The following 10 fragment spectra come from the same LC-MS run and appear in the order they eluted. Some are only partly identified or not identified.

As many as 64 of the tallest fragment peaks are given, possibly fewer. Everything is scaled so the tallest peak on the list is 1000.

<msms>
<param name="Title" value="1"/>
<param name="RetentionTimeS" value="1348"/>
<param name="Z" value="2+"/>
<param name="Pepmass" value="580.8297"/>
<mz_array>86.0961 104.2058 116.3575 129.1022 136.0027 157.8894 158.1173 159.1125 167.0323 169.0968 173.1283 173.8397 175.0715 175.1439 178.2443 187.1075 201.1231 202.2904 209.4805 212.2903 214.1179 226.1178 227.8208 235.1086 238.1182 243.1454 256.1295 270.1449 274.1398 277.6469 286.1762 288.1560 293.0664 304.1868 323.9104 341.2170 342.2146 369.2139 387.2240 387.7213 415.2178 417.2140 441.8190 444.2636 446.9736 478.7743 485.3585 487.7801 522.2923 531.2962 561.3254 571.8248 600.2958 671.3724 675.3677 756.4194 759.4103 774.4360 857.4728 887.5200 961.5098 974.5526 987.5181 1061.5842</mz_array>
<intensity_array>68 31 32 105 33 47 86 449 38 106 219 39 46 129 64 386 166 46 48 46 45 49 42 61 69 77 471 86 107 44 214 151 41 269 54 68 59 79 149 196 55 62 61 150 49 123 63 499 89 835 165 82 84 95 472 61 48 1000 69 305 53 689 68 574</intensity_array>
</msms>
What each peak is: 86.10 -> immonium L/I; 159.11 -> a2; 169.10 -> b2-H2O; 173.13 -> SI-CO internal; 175.07 -> SS internal; 187.11 -> b2; 201.12 -> SI internal; 214.12 -> VN internal; 243.15 -> NK internal; 256.13 -> b3-H2O; 270.14 -> SSI-H2O internal; 274.14 -> b3; 286.18 -> y2-H2O; 288.16 -> SSI internal; 304.19 -> y2; 342.21 -> VNK internal; 369.21 -> b4-H2O; 387.22 -> b4; 387.72 -> y6^2+; 415.22 -> y3-H2O; 444.26 -> y7^2+; 478.77 -> y8-H2O^2+; 487.78 -> y8^2+; 522.29 -> y9-H2O^2+; 531.30 -> y9^2+; 561.33 -> y4; 571.82 -> parent-H2O^2+; 675.37 -> y5; 756.42 -> y6-H2O; 774.44 -> y6; 857.47 -> b8; 887.52 -> y7; 974.55 -> y8; 1061.58 -> y9
ID: VSSIVNKEE(+14.02)K(+14.02)
Probability: 75%
Close rivals: VSSIVNKE(+14.02)E(+14.02)K, 15%
The peaks do not settle the modification site.

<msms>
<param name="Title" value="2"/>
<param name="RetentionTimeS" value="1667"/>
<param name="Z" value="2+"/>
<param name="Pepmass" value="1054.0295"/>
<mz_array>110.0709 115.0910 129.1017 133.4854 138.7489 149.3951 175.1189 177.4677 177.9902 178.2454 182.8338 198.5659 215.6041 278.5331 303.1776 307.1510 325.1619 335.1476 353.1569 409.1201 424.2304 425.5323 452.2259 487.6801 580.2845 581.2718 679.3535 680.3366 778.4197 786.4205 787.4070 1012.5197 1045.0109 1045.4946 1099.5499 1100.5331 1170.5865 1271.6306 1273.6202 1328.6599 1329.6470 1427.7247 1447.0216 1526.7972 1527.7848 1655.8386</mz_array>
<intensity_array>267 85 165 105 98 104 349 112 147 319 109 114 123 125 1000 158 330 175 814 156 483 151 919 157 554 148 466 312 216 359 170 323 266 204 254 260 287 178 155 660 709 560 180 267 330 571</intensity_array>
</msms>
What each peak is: 110.07 -> immonium H; 175.12 -> y1; 303.18 -> y2; 325.16 -> a4; 335.15 -> b4-H2O; 353.16 -> b4; 424.23 -> a5; 452.23 -> b5; 581.27 -> b6; 680.34 -> b7; 786.42 -> y8; 1012.52 -> y10; 1099.55 -> y11; 1170.59 -> y12; 1271.63 -> y13; 1328.66 -> y14; 1427.72 -> y15; 1526.80 -> y16; 1655.84 -> y17
ID: AGSHVQ(+0.98)VVGTASPEGGAALNQR
Probability: 75%
Close rivals: AGSHVQVVGTASPEGGAALNQR picked at isotope +1, 20%
The 1 Da shift has two readings: isotope or deamidation.

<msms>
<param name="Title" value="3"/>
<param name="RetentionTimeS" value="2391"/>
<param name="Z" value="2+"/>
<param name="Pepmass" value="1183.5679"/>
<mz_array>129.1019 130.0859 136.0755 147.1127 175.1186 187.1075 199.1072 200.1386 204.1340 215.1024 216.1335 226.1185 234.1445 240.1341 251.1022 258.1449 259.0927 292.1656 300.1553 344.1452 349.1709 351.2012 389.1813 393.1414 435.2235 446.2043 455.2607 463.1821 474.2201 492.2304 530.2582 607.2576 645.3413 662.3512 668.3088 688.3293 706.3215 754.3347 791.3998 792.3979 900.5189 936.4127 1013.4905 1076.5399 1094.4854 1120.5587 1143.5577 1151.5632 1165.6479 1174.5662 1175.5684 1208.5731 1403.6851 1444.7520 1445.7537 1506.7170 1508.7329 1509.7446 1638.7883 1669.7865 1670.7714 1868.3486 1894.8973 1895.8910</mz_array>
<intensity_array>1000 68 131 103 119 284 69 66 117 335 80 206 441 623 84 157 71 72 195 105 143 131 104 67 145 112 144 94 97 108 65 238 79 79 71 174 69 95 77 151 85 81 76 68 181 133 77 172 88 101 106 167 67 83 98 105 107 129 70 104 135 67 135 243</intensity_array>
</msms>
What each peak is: 129.10 -> y1-H2O; 130.09 -> y1-NH3; 136.08 -> immonium Y; 147.11 -> y1; 187.11 -> a2; 215.10 -> b2; 216.13 -> y2-H2O; 234.14 -> y2; 300.16 -> GLE internal; 344.15 -> b3; 349.17 -> y3; 389.18 -> PQY internal; 446.20 -> PQYG internal; 474.22 -> y4-H2O; 492.23 -> y4; 607.26 -> y5; 688.33 -> PQYGLE internal; 706.32 -> y6; 936.41 -> y8; 1013.49 -> b9-NH3; 1094.49 -> y10; 1174.57 -> parent-H2O^2+; 1506.72 -> y14; 1669.79 -> y15; 1894.90 -> y17; 1895.89 -> y17 13C
ID: DVEKPQYGLELGTTEVDE(+14.02)DSK
Probability: 90%
Bond coverage: 13 of 20
Stretches of unproven order: D1-V2, P5-Q6, G8-L11, G12-T13, T14-E15

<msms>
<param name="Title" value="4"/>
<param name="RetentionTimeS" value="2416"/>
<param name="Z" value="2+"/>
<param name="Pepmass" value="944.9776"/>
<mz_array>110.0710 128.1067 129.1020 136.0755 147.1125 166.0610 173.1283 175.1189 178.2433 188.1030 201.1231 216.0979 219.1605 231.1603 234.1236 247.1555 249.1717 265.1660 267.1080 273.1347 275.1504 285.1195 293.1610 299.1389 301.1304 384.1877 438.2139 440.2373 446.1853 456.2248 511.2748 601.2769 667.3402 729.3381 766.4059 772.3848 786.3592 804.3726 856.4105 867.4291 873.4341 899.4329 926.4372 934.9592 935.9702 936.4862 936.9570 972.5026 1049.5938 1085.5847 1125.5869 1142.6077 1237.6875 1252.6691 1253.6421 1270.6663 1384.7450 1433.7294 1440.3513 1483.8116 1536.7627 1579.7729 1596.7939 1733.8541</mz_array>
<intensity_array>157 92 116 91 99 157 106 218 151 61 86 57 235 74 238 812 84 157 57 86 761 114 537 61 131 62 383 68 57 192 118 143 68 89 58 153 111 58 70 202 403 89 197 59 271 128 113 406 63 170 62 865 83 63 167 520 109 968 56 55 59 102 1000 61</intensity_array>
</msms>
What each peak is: 110.07 -> immonium H; 128.11 -> a1; 136.08 -> immonium Y; 173.13 -> VT-CO internal; 175.12 -> y1; 201.12 -> VT internal; 265.17 -> a2; 273.13 -> HY-CO internal; 275.15 -> b2-H2O; 293.16 -> b2; 301.13 -> HY internal; 438.21 -> b3-H2O; 440.24 -> y4; 456.22 -> b3; 511.27 -> y5; 601.28 -> b4-H2O; 729.34 -> b5-H2O; 772.38 -> y7; 786.36 -> b6-H2O; 804.37 -> b6; 856.41 -> y8-NH3; 867.43 -> y15^2+; 873.43 -> y8; 935.97 -> parent-H2O^2+; 972.50 -> y9; 1085.58 -> y10; 1125.59 -> y11-NH3; 1142.61 -> y11; 1253.64 -> y12-NH3; 1270.67 -> y12; 1433.73 -> y13; 1579.77 -> y14-NH3; 1596.79 -> y14; 1733.85 -> y15
ID: (+42.01)-LHYYQGLVTFNAGAHR
Probability: 90%
Bond coverage: 12 of 15
Stretches of unproven order: F10-N11, G13-H15

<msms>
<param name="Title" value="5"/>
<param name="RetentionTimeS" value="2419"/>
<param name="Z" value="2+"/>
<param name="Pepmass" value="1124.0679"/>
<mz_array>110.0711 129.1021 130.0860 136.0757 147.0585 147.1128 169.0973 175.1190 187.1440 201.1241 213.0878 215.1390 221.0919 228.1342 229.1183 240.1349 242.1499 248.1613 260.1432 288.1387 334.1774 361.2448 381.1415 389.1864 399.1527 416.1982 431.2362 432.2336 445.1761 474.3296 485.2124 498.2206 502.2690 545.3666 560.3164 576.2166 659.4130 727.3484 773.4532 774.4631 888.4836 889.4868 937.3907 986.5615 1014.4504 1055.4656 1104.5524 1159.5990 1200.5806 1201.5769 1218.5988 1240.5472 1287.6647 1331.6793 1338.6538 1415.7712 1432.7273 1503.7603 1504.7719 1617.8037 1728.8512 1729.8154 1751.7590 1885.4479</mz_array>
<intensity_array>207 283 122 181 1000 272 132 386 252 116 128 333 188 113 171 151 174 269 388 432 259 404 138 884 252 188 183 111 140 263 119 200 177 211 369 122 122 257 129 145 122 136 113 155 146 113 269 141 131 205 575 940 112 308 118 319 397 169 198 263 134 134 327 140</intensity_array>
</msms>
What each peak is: 129.10 -> y1-H2O; 130.09 -> y1-NH3; 147.11 -> y1; 240.13 -> b2-H2O; 248.16 -> y2; 361.24 -> y3; 389.19 -> b3; 474.33 -> y4; 502.27 -> b4; 545.37 -> y5; 659.41 -> y6; 727.35 -> b6-NH3; 773.45 -> y7; 888.48 -> y8; 889.49 -> y8 13C; 1104.55 -> y10; 1200.58 -> y11-H2O; 1201.58 -> y11-NH3; 1218.60 -> y11; 1331.68 -> y12; 1432.73 -> y13; 1503.76 -> y14; 1504.77 -> y14 13C; 1617.80 -> y15; 1728.85 -> y16-NH3
ID: (+43.01)-TLMLQNATINSEDNNAILTK
Probability: 75%
Close rivals: anything else, 25%

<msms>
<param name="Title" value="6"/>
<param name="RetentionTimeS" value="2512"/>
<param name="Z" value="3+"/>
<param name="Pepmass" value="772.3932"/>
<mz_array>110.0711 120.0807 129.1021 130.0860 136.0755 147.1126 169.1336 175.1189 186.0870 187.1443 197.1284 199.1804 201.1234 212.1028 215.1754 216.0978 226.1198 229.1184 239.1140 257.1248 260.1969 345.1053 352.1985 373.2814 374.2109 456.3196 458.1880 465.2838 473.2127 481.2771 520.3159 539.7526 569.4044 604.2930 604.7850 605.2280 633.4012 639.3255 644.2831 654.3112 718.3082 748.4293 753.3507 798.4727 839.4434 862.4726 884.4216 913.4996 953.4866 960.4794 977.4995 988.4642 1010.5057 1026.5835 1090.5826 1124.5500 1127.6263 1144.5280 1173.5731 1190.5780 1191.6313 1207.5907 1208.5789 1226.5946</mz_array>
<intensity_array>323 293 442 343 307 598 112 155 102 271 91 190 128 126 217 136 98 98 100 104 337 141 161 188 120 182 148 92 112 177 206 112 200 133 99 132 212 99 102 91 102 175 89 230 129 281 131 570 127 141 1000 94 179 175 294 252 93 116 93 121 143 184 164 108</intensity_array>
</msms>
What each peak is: 110.07 -> immonium H; 120.08 -> immonium F; 129.10 -> y1-H2O; 130.09 -> y1-NH3; 147.11 -> y1; 187.14 -> y3^2+; 199.18 -> a2; 201.12 -> LD-CO internal; 212.10 -> PN internal; 216.10 -> NT internal; 229.12 -> LD internal; 260.20 -> y2; 345.11 -> DND internal; 373.28 -> y3; 374.21 -> IM(+15.99)L internal; 456.32 -> y4-CH4SO; 458.19 -> LDND internal; 473.21 -> PNFN internal; 481.28 -> b4; 520.32 -> y4; 569.40 -> y5-CH4SO; 604.29 -> b11-H2O^2+; 604.79 -> b11-NH3^2+; 633.40 -> y5; 644.28 -> PNFNGN internal; 748.43 -> y6; 798.47 -> y7-CH4SO; 839.44 -> b7; 862.47 -> y7; 913.50 -> y8-CH4SO; 953.49 -> b8; 960.48 -> y8-NH3; 977.50 -> y8; 1010.51 -> b9; 1026.58 -> y9-CH4SO; 1090.58 -> y9; 1124.55 -> b10; 1127.63 -> y10-CH4SO; 1191.63 -> y10; 1207.59 -> b11-H2O; 1208.58 -> b11-NH3
ID: IITH(+15.99)PNFNGNTLDNDIM(+15.99)LIK
Probability: 40%
Close rivals: IITHP(+15.99)NFNGNTLDNDIM(+15.99)LIK, 30%; anything else, 30%
The peaks do not settle the modification site.

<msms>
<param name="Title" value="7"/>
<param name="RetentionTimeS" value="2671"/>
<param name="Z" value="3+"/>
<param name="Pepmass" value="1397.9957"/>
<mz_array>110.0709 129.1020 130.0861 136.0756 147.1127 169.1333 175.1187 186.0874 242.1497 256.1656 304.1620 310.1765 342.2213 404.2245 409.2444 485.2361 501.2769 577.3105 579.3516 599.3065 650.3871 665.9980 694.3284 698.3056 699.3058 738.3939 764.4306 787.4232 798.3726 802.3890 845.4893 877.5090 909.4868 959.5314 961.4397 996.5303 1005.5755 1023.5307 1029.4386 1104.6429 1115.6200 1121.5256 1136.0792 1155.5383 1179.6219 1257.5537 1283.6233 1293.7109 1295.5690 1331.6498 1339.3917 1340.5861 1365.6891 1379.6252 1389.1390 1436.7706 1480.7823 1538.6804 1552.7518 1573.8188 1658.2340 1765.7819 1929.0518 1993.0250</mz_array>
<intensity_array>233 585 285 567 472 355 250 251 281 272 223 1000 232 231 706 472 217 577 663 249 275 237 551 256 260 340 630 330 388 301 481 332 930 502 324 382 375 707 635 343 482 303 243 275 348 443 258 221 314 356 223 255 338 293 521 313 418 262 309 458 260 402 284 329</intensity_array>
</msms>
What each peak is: nothing assigned
ID: none found

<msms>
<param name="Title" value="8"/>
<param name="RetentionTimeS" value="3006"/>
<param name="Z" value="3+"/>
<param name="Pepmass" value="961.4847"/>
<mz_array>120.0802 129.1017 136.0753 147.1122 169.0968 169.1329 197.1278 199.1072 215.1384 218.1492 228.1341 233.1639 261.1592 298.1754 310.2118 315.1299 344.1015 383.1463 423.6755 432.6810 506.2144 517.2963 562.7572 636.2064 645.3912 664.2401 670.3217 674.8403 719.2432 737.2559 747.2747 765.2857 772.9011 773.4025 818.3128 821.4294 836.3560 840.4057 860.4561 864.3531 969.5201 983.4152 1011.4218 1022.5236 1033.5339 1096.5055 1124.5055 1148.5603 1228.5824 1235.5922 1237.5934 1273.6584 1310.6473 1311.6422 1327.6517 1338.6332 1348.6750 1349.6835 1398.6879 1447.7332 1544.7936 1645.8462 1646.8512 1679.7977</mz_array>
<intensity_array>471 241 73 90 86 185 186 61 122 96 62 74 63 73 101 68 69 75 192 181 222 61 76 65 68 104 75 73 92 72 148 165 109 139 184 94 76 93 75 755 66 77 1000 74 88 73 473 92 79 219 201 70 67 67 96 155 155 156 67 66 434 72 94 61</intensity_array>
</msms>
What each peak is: 120.08 -> immonium F; 129.10 -> y1-H2O; 136.08 -> immonium Y; 147.11 -> y1; 169.13 -> PV-CO internal; 197.13 -> PV internal; 199.11 -> TP internal; 215.14 -> LT internal; 218.15 -> y2; 233.16 -> FI-CO internal; 261.16 -> FI internal; 298.18 -> TPV internal; 310.21 -> PVL internal; 517.30 -> y5; 645.39 -> y6; 664.24 -> b5; 674.84 -> y12^2+; 747.27 -> b6-H2O; 765.29 -> b6; 772.90 -> y14^2+; 773.40 -> y14^2+ 13C; 836.36 -> a7; 864.35 -> b7; 1011.42 -> b8; 1033.53 -> y9; 1096.51 -> a9; 1124.51 -> b9; 1148.56 -> y10; 1235.59 -> y11; 1237.59 -> b10; 1310.65 -> a11; 1311.64 -> a11 13C; 1338.63 -> b11; 1348.68 -> y12; 1349.68 -> y12 13C; 1447.73 -> y13; 1544.79 -> y14; 1645.85 -> y15; 1646.85 -> y15 13C
ID: M(+15.99)NQYE(-18.01)TVFILTPVLSDEQMKEAVAK
Probability: 65%
Close rivals: M(+15.99)NQYET(-18.01)VFILTPVLSDEQMKEAVAK, 20%; anything else, 15%
The peaks do not settle the modification site.
Source protein: Small ribosomal subunit protein bS6 (rpsF, A0A0H5BL28)
Location: 1-25
Species: Prevotella intermedia

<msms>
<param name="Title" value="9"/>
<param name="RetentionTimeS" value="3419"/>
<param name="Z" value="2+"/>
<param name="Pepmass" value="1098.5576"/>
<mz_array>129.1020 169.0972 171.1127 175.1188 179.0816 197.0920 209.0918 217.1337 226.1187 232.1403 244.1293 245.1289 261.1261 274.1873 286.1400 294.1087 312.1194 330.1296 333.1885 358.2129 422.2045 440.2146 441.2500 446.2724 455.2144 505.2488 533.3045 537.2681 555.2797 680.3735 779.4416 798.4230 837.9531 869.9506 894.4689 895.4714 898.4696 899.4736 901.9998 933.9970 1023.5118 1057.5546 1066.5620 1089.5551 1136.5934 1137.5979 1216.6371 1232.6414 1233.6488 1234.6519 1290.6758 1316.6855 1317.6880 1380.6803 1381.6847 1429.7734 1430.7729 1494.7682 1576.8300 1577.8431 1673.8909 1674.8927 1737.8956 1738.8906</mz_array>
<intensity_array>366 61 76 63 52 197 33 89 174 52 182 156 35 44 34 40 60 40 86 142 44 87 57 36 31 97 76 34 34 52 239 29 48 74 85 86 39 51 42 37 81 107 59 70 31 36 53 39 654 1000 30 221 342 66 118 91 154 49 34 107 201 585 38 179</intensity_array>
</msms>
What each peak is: 175.12 -> y1; 232.14 -> y2; 333.19 -> y3; 358.21 -> PFL internal; 446.27 -> y4; 455.21 -> PIED internal; 505.25 -> PFLM(+15.99) internal; 533.30 -> y5; 680.37 -> y6; 779.44 -> y7; 894.47 -> y8; 895.47 -> y8 13C; 1023.51 -> y9; 1066.56 -> parent-CH4SO^2+; 1089.56 -> parent-H2O^2+; 1136.59 -> y10; 1137.60 -> y10 13C; 1233.65 -> y11; 1316.69 -> y12-CH4SO; 1317.69 -> y12-CH4SO 13C; 1380.68 -> y12; 1429.77 -> y13-CH4SO; 1430.77 -> y13-CH4SO 13C; 1576.83 -> y14-CH4SO; 1673.89 -> y15-CH4SO; 1737.90 -> y15
ID: (+43.01)-ATDKPFLM(+15.99)PIEDVFSITGR
Probability: 60%
Close rivals: ATDK(+43.01)PFLM(+15.99)PIEDVFSITGR, 25%; anything else, 15%
The peaks do not settle the modification site.
Source protein: Elongation factor Tu (tuf, A0A2G9IHV0)
Location: 207-225
Species: Prevotella intermedia

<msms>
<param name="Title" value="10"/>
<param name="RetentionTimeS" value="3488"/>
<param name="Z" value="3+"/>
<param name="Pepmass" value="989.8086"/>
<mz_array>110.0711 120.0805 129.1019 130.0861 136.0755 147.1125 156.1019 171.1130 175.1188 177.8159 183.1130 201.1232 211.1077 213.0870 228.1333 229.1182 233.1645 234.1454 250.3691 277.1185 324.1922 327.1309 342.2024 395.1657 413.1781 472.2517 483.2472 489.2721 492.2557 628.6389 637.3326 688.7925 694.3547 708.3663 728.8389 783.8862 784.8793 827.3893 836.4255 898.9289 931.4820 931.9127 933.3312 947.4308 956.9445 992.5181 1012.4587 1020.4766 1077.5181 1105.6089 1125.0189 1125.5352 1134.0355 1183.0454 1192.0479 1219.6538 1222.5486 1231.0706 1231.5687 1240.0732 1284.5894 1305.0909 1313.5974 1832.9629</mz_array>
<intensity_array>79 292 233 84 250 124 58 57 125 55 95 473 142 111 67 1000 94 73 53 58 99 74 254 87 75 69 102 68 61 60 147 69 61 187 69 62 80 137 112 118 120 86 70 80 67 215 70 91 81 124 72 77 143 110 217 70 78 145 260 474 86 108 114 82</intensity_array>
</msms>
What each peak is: 120.08 -> immonium F; 129.10 -> y1-H2O; 130.09 -> y1-NH3; 147.11 -> y1; 171.11 -> IG internal; 201.12 -> a2; 211.11 -> b2-H2O; 213.09 -> PD internal; 228.13 -> NL internal; 229.12 -> b2; 234.15 -> y2; 324.19 -> b3-H2O; 327.13 -> PDN internal; 342.20 -> b3; 472.25 -> y4-H2O; 489.27 -> b4; 637.33 -> y5; 708.37 -> y6; 836.43 -> y7; 898.93 -> y16^2+; 947.43 -> y17-NH3^2+; 992.52 -> y9; 1020.48 -> y18^2+; 1105.61 -> y10; 1125.02 -> y20-H2O^2+; 1125.54 -> y20-NH3^2+; 1134.04 -> y20^2+; 1183.05 -> y21-NH3^2+; 1219.65 -> y11; 1231.07 -> y22-H2O^2+; 1231.57 -> y22-NH3^2+; 1240.07 -> y22^2+; 1305.09 -> y23-NH3^2+; 1313.60 -> y23^2+
ID: EVIFPDNLENPDEVVNIGVQAFQQSK, carrying a potassium ion in place of a proton (+37.956 Da) at an undetermined site
Probability: 90%
Source protein: Uncharacterized protein (CUB97_08005, A0A2D3M5J7)
Location: 141-166
Species: Prevotella intermedia

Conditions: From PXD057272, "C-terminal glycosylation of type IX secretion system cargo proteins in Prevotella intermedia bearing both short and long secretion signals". The sample derives from Prevotella intermedia ATCC 25611 = DSM 20706. Recorded for this sample: strain: ATCC 25611; medium: brain-heart infusion and tryptic soy broth with hemin, vitamin K and cysteine; time: 24 h growth. Peptides were generated by digestion with trypsin. The experiment used Orbitrap Fusion Lumos as its mass spectrometer.